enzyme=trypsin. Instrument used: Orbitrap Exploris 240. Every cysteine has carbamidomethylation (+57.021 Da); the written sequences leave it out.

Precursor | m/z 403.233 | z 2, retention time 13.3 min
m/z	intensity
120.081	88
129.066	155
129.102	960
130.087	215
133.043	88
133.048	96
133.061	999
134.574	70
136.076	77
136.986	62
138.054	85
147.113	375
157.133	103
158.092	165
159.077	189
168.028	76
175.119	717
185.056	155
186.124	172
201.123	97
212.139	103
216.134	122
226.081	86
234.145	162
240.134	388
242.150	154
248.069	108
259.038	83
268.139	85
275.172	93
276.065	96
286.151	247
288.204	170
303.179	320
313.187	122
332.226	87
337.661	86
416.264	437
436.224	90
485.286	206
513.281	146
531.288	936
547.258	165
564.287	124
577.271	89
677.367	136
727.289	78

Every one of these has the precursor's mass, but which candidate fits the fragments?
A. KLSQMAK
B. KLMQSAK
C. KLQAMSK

Choose C, KLQAMSK.

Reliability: confident
What each peak is: 147.113 (y1+), 234.145 (y2+), 436.224 (y4+), 564.287 (y5+), 677.367 (y6+), 129.102 (y1-H2O+), 130.087 (y1-NH3+), 216.134 (y2-H2O+), 547.258 (y5-NH3+), 212.139 (b4-H2O++)